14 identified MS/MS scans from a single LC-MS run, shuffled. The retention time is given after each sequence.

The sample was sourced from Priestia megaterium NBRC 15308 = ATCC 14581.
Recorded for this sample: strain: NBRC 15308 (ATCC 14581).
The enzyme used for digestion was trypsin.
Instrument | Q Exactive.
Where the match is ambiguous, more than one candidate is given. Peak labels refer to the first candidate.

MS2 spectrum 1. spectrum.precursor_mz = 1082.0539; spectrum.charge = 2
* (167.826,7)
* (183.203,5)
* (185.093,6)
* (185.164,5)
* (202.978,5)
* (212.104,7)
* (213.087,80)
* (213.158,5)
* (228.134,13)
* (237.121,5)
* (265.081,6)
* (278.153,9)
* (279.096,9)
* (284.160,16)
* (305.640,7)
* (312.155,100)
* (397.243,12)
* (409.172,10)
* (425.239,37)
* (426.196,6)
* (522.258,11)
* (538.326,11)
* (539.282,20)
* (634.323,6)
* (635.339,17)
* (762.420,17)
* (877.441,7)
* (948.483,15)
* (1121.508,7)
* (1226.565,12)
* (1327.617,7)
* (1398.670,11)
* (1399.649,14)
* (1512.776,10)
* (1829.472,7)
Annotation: 278.153 y2 | 634.323 y5 | 762.420 y6 | 877.441 y7 | 948.483 y8 | 1226.565 y10 | 1327.617 y11 | 1398.670 y12 | 228.134 b2 | 539.282 b5 | 522.258 b5-NH3 | 635.339 b6-NH3 | 1512.776 b14-NH3 | 312.155 int PDV | 425.239 int PDVI | 426.196 int NPDV | 538.326 int PDVII
Top candidate: LNPDVIIATYDADKNEIMK
Confidence: 99%
Other contenders: -
tR = 92.6 min

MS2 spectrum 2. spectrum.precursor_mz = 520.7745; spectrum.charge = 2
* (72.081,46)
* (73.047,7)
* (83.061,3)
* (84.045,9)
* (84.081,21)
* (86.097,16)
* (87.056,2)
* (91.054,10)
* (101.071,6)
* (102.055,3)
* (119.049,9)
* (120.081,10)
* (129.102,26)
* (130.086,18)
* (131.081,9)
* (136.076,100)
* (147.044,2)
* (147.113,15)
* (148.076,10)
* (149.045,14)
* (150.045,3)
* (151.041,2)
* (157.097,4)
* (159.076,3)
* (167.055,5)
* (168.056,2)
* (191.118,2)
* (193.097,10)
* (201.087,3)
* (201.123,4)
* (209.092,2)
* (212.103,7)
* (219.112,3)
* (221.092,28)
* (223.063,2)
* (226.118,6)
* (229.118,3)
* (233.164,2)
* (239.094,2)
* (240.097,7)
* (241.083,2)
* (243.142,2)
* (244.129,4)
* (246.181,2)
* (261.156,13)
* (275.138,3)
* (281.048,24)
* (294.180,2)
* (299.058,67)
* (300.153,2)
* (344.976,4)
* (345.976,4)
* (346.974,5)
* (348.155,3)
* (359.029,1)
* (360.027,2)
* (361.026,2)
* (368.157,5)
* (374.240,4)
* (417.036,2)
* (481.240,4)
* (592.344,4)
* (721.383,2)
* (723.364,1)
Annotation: 147.113 y1 | 261.156 y2 | 374.240 y3 | 592.344 y5 | 721.383 y6 | 221.092 b2 | 129.102 y1-H2O | 130.086 y1-NH3 | 244.129 y2-NH3 | 193.097 a2 | 157.097 int GV | 191.118 int AF-CO | 201.087 int EA | 201.123 int VE-CO | 219.112 int AF | 229.118 int VE | 300.153 int VEA | 348.155 int EAF | 72.081 imm(V) | 84.045 imm(E-H2O) | 84.081 imm(K-NH3) | 86.097 imm(L/I) | 87.056 imm(N) | 102.055 imm(E) | 120.081 imm(F) | 136.076 imm(Y)
Top candidate: YGVEAFINK
Confidence: 99%
Other contenders: -
tR = 55.2 min

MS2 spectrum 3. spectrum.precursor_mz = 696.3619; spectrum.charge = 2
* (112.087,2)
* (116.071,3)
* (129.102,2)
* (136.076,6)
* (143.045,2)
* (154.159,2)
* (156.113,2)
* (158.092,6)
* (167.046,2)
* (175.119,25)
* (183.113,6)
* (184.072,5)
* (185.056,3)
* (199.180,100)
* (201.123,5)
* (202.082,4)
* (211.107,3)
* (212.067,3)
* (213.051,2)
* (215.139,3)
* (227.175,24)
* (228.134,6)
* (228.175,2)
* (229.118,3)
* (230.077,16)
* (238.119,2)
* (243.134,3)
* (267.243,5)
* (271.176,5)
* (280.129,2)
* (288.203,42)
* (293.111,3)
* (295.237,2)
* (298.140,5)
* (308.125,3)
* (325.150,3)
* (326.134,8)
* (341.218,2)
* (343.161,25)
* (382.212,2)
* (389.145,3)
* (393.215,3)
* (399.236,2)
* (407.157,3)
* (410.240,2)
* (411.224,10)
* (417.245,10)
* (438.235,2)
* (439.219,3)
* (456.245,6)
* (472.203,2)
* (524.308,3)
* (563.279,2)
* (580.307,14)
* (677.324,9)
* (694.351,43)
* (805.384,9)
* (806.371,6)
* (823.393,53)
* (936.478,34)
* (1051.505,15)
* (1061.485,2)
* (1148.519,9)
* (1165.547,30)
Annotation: 175.119 y1 | 288.203 y2 | 417.245 y3 | 580.307 y4 | 694.351 y5 | 823.393 y6 | 936.478 y7 | 1051.505 y8 | 1165.547 y9 | 227.175 b2 | 341.218 b3 | 456.245 b4 | 158.092 y1-NH3 | 271.176 y2-NH3 | 399.236 y3-H2O | 563.279 y4-NH3 | 677.324 y5-NH3 | 805.384 y6-H2O | 806.371 y6-NH3 | 1148.519 y9-NH3 | 438.235 b4-H2O | 439.219 b4-NH3 | 199.180 a2 | 201.123 int DL-CO | 202.082 int ND-CO | 215.139 int LE-CO | 228.134 int LN | 229.118 int DL | 230.077 int ND | 243.134 int LE | 293.111 int YE | 343.161 int LND | 389.145 int ENY-H2O | 407.157 int ENY | 472.203 int NDLE | 112.087 imm(R-NH3) | 136.076 imm(Y)
Top candidate: LLNDLENYELR
Confidence: 99%
Other contenders: -
tR = 76.0 min

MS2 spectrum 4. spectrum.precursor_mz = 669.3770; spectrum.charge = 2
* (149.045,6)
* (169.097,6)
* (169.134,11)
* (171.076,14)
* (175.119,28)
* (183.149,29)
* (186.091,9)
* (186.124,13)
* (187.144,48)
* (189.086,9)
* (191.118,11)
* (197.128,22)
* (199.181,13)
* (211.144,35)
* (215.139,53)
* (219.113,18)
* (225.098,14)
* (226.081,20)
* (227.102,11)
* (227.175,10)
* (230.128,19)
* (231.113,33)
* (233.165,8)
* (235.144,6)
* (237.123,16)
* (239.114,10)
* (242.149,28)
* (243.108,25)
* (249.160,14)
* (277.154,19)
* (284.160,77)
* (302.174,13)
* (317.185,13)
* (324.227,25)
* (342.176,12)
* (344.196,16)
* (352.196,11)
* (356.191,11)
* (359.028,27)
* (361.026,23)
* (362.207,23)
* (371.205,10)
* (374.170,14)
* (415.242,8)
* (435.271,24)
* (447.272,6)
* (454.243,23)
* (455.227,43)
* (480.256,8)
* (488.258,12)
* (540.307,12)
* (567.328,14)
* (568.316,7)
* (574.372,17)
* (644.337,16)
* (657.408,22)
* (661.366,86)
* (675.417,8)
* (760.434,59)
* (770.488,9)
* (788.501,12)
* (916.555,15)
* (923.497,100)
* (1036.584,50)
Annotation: 175.119 y1 | 435.271 y3 | 661.366 y5 | 760.434 y6 | 923.497 y7 | 1036.584 y8 | 189.086 b2 | 302.174 b3 | 644.337 y5-NH3 | 171.076 b2-H2O | 284.160 b3-H2O | 374.170 int PEF
Top candidate: STILYVPEFLR
Confidence: 99%
Other contenders: -
tR = 98.3 min

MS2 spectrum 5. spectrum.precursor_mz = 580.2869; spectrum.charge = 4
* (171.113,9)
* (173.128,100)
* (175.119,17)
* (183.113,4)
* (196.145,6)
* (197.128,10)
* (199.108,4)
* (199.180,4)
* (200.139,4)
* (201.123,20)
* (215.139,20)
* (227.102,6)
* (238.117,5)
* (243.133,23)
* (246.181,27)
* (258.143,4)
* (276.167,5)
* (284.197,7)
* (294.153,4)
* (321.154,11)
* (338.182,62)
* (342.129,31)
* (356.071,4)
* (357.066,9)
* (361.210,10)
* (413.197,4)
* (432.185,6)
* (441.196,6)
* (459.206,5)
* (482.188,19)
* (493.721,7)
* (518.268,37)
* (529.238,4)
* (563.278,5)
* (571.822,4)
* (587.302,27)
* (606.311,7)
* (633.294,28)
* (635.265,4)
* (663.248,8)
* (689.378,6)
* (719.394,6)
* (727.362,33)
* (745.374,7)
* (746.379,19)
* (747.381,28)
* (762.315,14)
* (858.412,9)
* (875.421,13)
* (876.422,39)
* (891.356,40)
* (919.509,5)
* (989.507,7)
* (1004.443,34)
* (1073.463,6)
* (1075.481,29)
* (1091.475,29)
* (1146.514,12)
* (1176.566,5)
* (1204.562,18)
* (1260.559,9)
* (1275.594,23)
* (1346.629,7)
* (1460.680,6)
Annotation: 246.181 y2 | 361.210 y3 | 587.302 y5 | 294.153 y5²⁺ | 745.374 y7 | 201.123 b2 | 432.185 b8²⁺ | 1091.475 b10 | 1204.562 b11 | 1275.594 b12 | 1346.629 b13 | 1460.680 b14 | 727.362 y7-H2O | 183.113 b2-H2O | 1073.463 b10-H2O | 173.128 a2 | 1176.566 a11 | 258.143 int VSA | 342.129 int PED | 441.196 int PEDV
Top candidate: TVSADDHHVELAANIGTPEDVK
Confidence: 99%
Other contenders: -
Looks chimeric with: GLIEIDNQTR (2+, m/z 579.81): 171.113 b2 | 175.119 y1 | 276.167 y2 | 284.197 b3 | 518.268 y4 | 633.294 y5 | 746.379 y6 | 875.421 y7
tR = 43.3 min

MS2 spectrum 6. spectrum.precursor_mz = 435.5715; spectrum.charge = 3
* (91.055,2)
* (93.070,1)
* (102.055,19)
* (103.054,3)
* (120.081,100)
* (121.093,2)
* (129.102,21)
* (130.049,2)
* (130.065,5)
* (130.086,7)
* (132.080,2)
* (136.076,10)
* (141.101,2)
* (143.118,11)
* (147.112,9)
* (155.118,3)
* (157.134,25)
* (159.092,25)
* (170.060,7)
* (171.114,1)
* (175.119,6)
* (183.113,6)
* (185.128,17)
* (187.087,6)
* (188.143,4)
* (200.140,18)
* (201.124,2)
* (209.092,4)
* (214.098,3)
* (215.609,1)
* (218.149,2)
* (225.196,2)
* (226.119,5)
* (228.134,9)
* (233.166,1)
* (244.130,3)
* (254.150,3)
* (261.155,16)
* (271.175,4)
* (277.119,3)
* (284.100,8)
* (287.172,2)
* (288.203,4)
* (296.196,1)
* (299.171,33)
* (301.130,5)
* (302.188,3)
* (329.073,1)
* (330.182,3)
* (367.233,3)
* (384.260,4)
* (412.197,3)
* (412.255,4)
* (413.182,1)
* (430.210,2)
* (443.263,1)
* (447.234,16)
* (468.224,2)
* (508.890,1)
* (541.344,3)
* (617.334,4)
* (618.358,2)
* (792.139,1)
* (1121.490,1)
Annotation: 147.112 y1 | 261.155 y2 | 447.234 y3 | 617.334 y5 | 185.128 b2 | 299.171 b3 | 412.255 b4 | 129.102 y1-H2O | 130.086 y1-NH3 | 244.130 y2-NH3 | 430.210 y3-NH3 | 215.609 y3-NH3²⁺ | 157.134 a2 | 271.175 a3 | 384.260 a4 | 143.118 int GL-CO | 171.114 int GL | 200.140 int LN-CO | 228.134 int LN | 277.119 int FE | 301.130 int WN | 102.055 imm(E) | 120.081 imm(F) | 159.092 imm(W)
Top candidate: ALNIFEGLWNK
Confidence: 99%
Other contenders: -
tR = 99.9 min

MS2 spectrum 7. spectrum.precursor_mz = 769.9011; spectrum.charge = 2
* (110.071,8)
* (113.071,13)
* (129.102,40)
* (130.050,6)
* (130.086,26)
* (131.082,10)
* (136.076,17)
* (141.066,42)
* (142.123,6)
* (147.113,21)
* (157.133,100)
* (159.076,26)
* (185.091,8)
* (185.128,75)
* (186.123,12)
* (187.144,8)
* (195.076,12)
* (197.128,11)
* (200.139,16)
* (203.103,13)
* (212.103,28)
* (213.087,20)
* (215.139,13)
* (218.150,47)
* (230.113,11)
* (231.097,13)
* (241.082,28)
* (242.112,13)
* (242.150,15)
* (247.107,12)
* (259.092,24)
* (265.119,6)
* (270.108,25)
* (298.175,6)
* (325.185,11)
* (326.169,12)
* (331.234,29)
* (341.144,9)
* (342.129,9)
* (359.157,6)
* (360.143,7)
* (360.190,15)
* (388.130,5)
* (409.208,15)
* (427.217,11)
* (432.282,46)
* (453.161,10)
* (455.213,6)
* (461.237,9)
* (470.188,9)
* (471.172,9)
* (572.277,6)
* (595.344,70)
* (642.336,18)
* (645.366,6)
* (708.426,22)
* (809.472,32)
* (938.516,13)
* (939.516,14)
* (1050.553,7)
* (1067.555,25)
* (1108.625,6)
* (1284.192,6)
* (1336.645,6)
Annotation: 147.113 y1 | 218.150 y2 | 331.234 y3 | 432.282 y4 | 595.344 y5 | 708.426 y6 | 809.472 y7 | 938.516 y8 | 1067.555 y9 | 185.128 b2 | 242.150 b3 | 129.102 y1-H2O | 130.086 y1-NH3 | 200.139 y2-H2O | 325.185 b4-H2O | 157.133 a2 | 131.082 int GT-CO | 141.066 int GT-H2O | 159.076 int GT | 187.144 int TI-CO | 197.128 int TI-H2O | 203.103 int TE-CO | 212.103 int AGT-H2O | 213.087 int TE-H2O | 215.139 int TI | 230.113 int AGT | 231.097 int TE | 241.082 int EE-H2O | 247.107 int YT-H2O | 259.092 int EE | 265.119 int YT | 342.129 int TEE-H2O | 359.157 int AGTE | 360.143 int TEE | 136.076 imm(Y) | 939.516 y8 13C
Top candidate: LAGTEEETIYTLAK
Confidence: 99%
Other contenders: -
tR = 63.4 min

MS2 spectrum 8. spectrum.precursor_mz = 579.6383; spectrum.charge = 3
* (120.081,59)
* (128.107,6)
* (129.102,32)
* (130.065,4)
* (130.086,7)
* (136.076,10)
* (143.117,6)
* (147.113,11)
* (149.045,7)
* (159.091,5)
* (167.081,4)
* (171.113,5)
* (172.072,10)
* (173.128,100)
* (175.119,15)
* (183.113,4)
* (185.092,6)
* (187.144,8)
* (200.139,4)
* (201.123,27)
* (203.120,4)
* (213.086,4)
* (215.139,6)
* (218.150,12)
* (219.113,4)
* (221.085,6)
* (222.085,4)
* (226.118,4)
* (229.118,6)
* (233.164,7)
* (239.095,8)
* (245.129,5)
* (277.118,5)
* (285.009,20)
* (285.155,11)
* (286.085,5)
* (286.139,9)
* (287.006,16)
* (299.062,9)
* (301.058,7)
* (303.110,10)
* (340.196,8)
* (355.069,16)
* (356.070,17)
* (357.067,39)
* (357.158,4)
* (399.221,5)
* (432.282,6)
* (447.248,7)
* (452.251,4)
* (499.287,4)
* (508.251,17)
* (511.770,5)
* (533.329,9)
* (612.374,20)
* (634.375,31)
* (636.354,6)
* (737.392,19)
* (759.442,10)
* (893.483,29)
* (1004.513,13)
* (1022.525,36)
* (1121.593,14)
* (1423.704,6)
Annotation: 175.119 y1 | 226.118 y3²⁺ | 508.251 y4 | 636.354 y5 | 737.392 y6 | 893.483 y8 | 447.248 y8²⁺ | 1022.525 y9 | 511.770 y9²⁺ | 1121.593 y10 | 1423.704 y13 | 201.123 b2 | 1004.513 y9-H2O | 183.113 b2-H2O | 173.128 a2 | 143.117 int LG-CO | 171.113 int LG | 172.072 int GN | 229.118 int VE | 277.118 int FE | 285.155 int LGN | 286.139 int VEG | 303.110 int GNM | 120.081 imm(F)
Top candidate: SLLGNMVEGVTKGFER
Confidence: 99%
Other contenders: -
Looks chimeric with: KAVEALFETITTTLAK (3+, m/z 579.33): 147.113 y1 | 200.139 b2 | 218.150 y2 | 432.282 y4 | 499.287 b5 | 533.329 y5 | 612.374 b6 | 634.375 y6 | 759.442 b7
tR = 96.8 min

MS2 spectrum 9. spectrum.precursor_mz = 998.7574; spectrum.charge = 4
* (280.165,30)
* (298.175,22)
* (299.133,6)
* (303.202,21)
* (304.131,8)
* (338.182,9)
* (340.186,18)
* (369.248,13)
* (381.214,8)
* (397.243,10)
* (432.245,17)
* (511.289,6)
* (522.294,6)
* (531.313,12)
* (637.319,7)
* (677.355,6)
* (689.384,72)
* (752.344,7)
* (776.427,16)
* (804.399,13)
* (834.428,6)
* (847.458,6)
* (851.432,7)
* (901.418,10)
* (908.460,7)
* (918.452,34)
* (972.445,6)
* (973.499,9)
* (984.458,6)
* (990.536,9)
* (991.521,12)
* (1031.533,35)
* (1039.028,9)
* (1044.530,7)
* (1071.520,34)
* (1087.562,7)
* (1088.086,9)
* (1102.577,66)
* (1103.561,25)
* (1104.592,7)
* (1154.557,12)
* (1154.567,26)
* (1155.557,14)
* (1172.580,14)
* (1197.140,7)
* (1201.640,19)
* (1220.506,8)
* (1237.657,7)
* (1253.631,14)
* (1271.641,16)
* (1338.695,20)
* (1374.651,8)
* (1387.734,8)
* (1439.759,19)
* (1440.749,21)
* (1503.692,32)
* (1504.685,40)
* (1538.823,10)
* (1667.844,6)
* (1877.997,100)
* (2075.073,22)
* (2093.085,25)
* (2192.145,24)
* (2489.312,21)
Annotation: 303.202 y3 | 432.245 y4 | 531.313 y5 | 689.384 y7 | 804.399 y8 | 918.452 y9 | 1031.533 y10 | 1102.577 y11 | 1201.640 y12 | 1338.695 y13 | 1439.759 y14 | 1538.823 y15 | 1667.844 y16 | 834.428 y16²⁺ | 1877.997 y18 | 2093.085 y20 | 2192.145 y21 | 2489.312 y24 | 851.432 b8 | 908.460 b9 | 1071.520 b10 | 1172.580 b11 | 1271.641 b12 | 1374.651 b13 | 1503.692 b14 | 752.344 b14²⁺ | 1154.567 b33³⁺ | 901.418 y9-NH3 | 2075.073 y20-H2O | 1087.562 y21-H2O²⁺ | 1088.086 y21-NH3²⁺ | 1154.557 b11-H2O | 1155.557 b11-NH3 | 1253.631 b12-H2O | 280.165 int PSL-H2O | 298.175 int PSL | 304.131 int TVC | 338.182 int VTH | 340.186 int PLE | 397.243 int PSLV | 511.289 int PSLVN | 1504.685 b14 13C
Top candidate: VALTSQNHGYTVCEPSLVNTPLEVTHVALNDGTVEGVK
Confidence: 99%
Other contenders: -
tR = 94.0 min

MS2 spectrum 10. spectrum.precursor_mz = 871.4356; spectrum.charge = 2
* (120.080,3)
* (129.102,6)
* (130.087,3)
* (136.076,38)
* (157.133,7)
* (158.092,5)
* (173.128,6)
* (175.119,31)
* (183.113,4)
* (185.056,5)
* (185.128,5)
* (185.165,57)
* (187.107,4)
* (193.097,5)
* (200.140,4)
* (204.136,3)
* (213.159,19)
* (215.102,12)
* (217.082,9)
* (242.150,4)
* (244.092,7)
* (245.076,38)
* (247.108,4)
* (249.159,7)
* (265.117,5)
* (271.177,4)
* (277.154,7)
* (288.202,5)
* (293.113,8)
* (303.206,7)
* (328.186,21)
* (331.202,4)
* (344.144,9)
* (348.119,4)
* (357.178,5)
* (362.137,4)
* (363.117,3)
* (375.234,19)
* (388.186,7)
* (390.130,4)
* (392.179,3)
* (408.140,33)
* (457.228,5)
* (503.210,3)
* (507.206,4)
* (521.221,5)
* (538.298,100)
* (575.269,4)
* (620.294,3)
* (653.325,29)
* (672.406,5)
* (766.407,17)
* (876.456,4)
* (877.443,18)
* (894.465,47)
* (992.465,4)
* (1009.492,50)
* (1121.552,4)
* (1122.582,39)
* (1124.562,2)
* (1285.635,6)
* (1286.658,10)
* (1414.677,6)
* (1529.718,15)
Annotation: 175.119 y1 | 288.202 y2 | 375.234 y3 | 538.298 y4 | 653.325 y5 | 766.407 y6 | 894.465 y7 | 1009.492 y8 | 1122.582 y9 | 1285.635 y10 | 1414.677 y11 | 1529.718 y12 | 213.159 b2 | 328.186 b3 | 457.228 b4 | 620.294 b5 | 158.092 y1-NH3 | 271.177 y2-NH3 | 876.456 y7-H2O | 877.443 y7-NH3 | 992.465 y8-NH3 | 185.165 a2 | 187.107 int VD-CO | 215.102 int VD | 217.082 int DE-CO | 242.150 int QI | 244.092 int DQ | 245.076 int DE | 249.159 int YL-CO | 265.117 int EY-CO | 277.154 int YL | 293.113 int EY | 344.144 int VDE | 357.178 int LDQ | 390.130 int DEY-H2O | 392.179 int YLD | 408.140 int DEY | 507.206 int VDEY | 521.221 int DEYL | 136.076 imm(Y)
Top candidate: IVDEYLDQIDYSLR
Confidence: 99%
Other contenders: -
tR = 94.4 min

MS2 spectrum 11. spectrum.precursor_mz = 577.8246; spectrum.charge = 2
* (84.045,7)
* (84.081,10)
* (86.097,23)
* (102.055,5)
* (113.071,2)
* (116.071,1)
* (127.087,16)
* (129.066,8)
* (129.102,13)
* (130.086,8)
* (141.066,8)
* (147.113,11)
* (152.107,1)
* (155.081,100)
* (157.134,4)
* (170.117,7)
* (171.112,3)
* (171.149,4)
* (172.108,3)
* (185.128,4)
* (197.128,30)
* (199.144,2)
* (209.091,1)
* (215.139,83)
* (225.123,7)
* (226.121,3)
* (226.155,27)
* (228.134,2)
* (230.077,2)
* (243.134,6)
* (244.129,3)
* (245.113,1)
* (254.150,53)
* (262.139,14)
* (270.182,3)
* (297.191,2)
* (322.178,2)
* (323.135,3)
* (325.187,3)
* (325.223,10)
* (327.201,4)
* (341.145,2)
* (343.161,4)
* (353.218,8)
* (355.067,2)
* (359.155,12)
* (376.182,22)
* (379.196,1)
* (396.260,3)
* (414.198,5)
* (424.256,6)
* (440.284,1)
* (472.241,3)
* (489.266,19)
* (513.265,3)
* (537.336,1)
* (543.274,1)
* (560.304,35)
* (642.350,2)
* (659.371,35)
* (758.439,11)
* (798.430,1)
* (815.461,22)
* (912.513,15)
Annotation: 147.113 y1 | 262.139 y2 | 376.182 y3 | 489.266 y4 | 560.304 y5 | 659.371 y6 | 758.439 y7 | 815.461 y8 | 912.513 y9 | 243.134 b2 | 129.102 y1-H2O | 130.086 y1-NH3 | 244.129 y2-H2O | 245.113 y2-NH3 | 359.155 y3-NH3 | 472.241 y4-NH3 | 543.274 y5-NH3 | 642.350 y6-NH3 | 798.430 y8-NH3 | 225.123 b2-H2O | 322.178 b3-H2O | 379.196 b4-H2O | 102.055 a1 | 215.139 a2 | 127.087 int PG-CO | 155.081 int PG | 157.134 int AL-CO | 171.112 int VA | 171.149 int VV-CO | 185.128 int AL | 199.144 int VV | 228.134 int LN | 230.077 int ND | 254.150 int PGV | 270.182 int VVA | 327.201 int GVVA | 343.161 int LND | 353.218 int PGVV | 414.198 int ALND | 424.256 int PGVVA | 537.336 int PGVVAL | 84.045 imm(E-H2O) | 84.081 imm(K-NH3) | 86.097 imm(L/I)
Top candidate: ELPGVVALNDK
Confidence: 99%
Other contenders: -
tR = 54.6 min

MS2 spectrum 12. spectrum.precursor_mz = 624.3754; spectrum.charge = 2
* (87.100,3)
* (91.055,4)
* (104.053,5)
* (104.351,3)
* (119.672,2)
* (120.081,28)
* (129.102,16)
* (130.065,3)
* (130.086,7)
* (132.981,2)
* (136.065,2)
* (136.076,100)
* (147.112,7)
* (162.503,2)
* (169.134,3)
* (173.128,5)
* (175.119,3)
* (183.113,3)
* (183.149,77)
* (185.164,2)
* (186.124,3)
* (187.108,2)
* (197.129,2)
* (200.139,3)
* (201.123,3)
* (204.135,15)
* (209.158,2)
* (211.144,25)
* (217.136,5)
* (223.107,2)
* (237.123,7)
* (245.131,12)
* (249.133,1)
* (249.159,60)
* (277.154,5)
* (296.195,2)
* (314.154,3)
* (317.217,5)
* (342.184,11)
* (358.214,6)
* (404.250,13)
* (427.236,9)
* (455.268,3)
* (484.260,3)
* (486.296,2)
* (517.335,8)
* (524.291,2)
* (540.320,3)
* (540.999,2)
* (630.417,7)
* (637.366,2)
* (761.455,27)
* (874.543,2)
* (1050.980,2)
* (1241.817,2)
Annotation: 147.112 y1 | 204.135 y2 | 317.217 y3 | 404.250 y4 | 517.335 y5 | 630.417 y6 | 761.455 y7 | 874.543 y8 | 486.296 y9²⁺ | 277.154 b2 | 129.102 y1-H2O | 130.086 y1-NH3 | 186.124 y2-H2O | 187.108 y2-NH3 | 249.159 a2 | 173.128 int IS-CO | 183.113 int IS-H2O | 183.149 int LP-CO | 201.123 int IS | 211.144 int LP | 217.136 int IM-CO | 245.131 int IM | 342.184 int PIM | 358.214 int IML | 455.268 int LPIM | 104.053 imm(M) | 136.076 imm(Y)
Top candidate: YLPIMLISIGK
Confidence: 99%
Other contenders: -
tR = 100.5 min

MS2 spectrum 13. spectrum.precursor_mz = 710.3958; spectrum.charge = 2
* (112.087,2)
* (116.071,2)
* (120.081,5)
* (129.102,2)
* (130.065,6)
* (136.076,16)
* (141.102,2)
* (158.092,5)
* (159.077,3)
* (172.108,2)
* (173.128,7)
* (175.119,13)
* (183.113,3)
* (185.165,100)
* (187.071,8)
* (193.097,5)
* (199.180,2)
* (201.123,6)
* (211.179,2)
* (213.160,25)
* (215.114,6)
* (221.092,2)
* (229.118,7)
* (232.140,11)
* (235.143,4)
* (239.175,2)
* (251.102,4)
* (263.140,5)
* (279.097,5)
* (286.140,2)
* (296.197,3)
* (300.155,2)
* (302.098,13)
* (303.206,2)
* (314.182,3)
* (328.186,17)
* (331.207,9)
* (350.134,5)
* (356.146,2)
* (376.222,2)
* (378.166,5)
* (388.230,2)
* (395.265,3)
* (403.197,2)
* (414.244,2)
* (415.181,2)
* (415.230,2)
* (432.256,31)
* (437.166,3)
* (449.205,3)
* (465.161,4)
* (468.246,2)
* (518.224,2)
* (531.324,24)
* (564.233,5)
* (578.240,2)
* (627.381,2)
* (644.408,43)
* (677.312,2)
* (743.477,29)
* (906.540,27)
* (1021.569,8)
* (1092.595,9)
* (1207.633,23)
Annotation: 175.119 y1 | 232.140 y2 | 331.207 y3 | 432.256 y4 | 531.324 y5 | 644.408 y6 | 743.477 y7 | 906.540 y8 | 1021.569 y9 | 1092.595 y10 | 1207.633 y11 | 213.160 b2 | 328.186 b3 | 677.312 b6 | 158.092 y1-NH3 | 215.114 y2-NH3 | 314.182 y3-NH3 | 414.244 y4-H2O | 415.230 y4-NH3 | 627.381 y6-NH3 | 185.165 a2 | 159.077 int DA-CO | 173.128 int VT-CO | 183.113 int VT-H2O | 187.071 int DA | 201.123 int VT | 229.118 int ID | 235.143 int YV-CO | 251.102 int DY-CO | 263.140 int YV | 279.097 int DY | 300.155 int IDA | 302.098 int DAD | 350.134 int ADY | 376.222 int YVL | 378.166 int DYV | 415.181 int IDAD | 449.205 int ADYV | 465.161 int DADY | 112.087 imm(R-NH3) | 136.076 imm(Y)
Top candidate: VIDADYVLVTVGR
Confidence: 99%
Other contenders: -
tR = 87.2 min

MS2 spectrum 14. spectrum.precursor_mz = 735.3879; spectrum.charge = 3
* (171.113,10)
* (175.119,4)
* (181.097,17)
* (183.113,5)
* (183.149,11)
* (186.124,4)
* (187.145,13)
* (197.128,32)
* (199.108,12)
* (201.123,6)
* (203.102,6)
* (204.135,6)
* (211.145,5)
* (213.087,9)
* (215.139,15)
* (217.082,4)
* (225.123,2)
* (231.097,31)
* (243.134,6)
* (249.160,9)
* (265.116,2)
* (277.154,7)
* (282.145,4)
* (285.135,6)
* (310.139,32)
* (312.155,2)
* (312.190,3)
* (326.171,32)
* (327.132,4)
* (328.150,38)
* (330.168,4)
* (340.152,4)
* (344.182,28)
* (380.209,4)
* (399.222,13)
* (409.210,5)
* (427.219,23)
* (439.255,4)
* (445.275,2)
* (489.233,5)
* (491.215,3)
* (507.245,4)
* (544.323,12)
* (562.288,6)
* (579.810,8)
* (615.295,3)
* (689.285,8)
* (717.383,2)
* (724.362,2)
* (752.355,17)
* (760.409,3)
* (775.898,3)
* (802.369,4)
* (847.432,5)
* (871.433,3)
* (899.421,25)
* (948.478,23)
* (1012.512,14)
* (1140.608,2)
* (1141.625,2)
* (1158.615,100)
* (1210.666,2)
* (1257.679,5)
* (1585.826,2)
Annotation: 204.135 y3²⁺ | 544.323 y4 | 847.432 y7 | 948.478 y8 | 1158.615 y10 | 579.810 y10²⁺ | 1257.679 y11 | 215.139 b2 | 344.182 b3 | 717.383 b6 | 1140.608 y10-H2O | 197.128 b2-H2O | 326.171 b3-H2O | 439.255 b4-H2O | 187.145 a2 | 171.113 int PT-CO | 181.097 int PT-H2O | 183.149 int PI-CO | 199.108 int PT | 203.102 int TE-CO | 211.145 int PI | 213.087 int TE-H2O | 217.082 int SE | 225.123 int EL-H2O | 231.097 int TE | 243.134 int EL | 249.160 int LY-CO | 277.154 int LY | 285.135 int HF | 310.139 int PTE-H2O | 312.155 int TEV-H2O | 312.190 int PIT | 328.150 int PTE | 330.168 int TEV | 399.222 int PITS | 427.219 int PTEV | 491.215 int YPTE | 507.245 int TELY | 615.295 int PITSSE
Top candidate: ITELYPTEVPITSSEHFIK
Confidence: 99%
Other contenders: -
tR = 79.2 min